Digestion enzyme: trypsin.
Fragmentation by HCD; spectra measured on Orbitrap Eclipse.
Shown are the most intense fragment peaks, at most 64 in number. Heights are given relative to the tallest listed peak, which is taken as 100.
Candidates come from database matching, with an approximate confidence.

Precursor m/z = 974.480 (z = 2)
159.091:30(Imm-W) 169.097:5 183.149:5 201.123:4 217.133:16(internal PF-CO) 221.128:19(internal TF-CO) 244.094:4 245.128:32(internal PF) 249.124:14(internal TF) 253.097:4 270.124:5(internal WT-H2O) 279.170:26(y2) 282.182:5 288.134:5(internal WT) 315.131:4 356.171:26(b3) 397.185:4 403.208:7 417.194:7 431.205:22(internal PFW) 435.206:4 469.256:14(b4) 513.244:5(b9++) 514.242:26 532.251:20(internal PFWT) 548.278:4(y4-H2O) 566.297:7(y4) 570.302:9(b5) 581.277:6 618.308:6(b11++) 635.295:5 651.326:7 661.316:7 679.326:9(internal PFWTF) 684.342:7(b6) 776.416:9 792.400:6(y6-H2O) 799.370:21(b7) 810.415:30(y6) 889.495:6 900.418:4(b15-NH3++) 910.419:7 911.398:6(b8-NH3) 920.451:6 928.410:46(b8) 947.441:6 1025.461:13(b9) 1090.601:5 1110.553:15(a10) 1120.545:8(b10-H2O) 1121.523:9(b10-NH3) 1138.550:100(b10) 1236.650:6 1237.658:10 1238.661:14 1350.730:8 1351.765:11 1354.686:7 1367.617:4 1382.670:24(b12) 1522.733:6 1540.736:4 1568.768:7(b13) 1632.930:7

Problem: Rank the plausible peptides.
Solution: AFHITNDEPIPFWTFL, 99%

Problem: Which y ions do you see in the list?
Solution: y2, y4 and y6.

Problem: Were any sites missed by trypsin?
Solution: It has none.

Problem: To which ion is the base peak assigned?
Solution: What appears at m/z 1138.550 is b10, namely the first 10 residues (AFHITNDEPI), charge 1+.

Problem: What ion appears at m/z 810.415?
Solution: The signal at m/z 810.415 corresponds to y6, namely the last 6 residues (PFWTFL), charge 1+.